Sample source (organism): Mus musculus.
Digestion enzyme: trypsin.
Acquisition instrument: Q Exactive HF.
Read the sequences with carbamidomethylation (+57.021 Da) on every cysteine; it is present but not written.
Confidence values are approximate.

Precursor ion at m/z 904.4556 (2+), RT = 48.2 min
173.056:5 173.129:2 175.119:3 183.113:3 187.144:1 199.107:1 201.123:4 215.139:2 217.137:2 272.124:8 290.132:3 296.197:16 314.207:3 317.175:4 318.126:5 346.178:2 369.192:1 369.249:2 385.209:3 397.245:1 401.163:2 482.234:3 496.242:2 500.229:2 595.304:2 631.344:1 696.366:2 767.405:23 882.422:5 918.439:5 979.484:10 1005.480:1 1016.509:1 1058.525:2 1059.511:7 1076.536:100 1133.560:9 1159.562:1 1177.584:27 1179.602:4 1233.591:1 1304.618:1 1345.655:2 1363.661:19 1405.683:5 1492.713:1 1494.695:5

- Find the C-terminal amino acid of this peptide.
  R (arginine).

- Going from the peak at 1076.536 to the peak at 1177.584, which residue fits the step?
  Gap of 101.048 observed, consistent with residue mass 101.048 for threonine (T).

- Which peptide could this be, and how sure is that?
  VTIMWTPPDSVVSGYR
Estimated probability: 99%

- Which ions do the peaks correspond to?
  175.119 is y1, 482.234 is y4, 767.405 is y7, 979.484 is y9, 1076.536 is y10, 1177.584 is y11, 1363.661 is y12, 1494.695 is y13, 201.123 is b2, 314.207 is b3, 1058.525 is y10-H2O, 1059.511 is y10-NH3, 1345.655 is y12-H2O, 183.113 is b2-H2O, 296.197 is b3-H2O, 173.129 is a2, 187.144 is int. TI-CO, 199.107 is int. TP, 215.139 is int. TI, 290.132 is int. MW-CO, 318.126 is int. MW, 346.178 is int. TIM, 496.242 is int. PPDSV, 595.304 is int. PPDSVV

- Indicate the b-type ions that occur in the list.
  b2 and b3.

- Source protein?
  Fibronectin (Fn1, P11276), residues 922 to 937.

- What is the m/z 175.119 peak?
  The annotation at m/z 175.119 is y1, which stands for the last residue (R), charge 1+.